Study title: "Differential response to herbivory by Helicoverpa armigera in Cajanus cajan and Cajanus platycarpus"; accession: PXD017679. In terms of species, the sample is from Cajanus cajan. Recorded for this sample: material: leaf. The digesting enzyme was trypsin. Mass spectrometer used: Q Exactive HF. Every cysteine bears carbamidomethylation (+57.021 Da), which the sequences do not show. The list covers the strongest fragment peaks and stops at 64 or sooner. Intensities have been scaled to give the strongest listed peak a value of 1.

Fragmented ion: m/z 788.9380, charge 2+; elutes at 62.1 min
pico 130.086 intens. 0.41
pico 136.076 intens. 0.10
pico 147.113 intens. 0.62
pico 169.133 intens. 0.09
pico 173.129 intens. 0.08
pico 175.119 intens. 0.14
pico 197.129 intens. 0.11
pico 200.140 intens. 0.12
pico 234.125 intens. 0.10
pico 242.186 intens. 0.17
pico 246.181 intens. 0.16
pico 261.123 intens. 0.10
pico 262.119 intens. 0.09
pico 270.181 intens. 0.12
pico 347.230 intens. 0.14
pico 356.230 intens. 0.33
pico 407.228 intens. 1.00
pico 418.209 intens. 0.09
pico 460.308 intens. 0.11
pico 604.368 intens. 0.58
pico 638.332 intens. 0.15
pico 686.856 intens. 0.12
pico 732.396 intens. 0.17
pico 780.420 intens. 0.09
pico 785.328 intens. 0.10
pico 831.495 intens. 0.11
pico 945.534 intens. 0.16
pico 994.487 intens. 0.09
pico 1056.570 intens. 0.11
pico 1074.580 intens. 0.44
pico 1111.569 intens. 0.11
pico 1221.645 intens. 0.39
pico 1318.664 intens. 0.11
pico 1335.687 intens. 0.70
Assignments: [(147.113, "y1 +K"), (246.181, "y2 +V"), (347.230, "y3 +T"), (460.308, "y4 +L"), (604.368, "y6 +GS"), (831.495, "y8 +NI"), (945.534, "y9 +N"), (1074.580, "y10 +E"), (1221.645, "y11 +F"), (1335.687, "y12 +N"), (732.396, "y13++ +K"), (242.186, "b2 +LK"), (356.230, "b3 +N"), (130.086, "y1-NH3"), (1056.570, "y10-H2O"), (1318.664, "y12-NH3"), (780.420, "parent-NH3++"), (234.125, "internal NF-CO"), (262.119, "internal NF")]
Plausible peptides:
  LKNFENNIGSLTVK: 0.99
Modified residues: none; Chemical formula: C70H117N19O22; Monoisotopic mass: 1575.8621 Da; Source protein: Auxin-induced protein PCNT115 family (KK1_007677, A0A151U6W4); Residues: 289-302; Order not fixed by the main ion series: N7-I8, G9-S10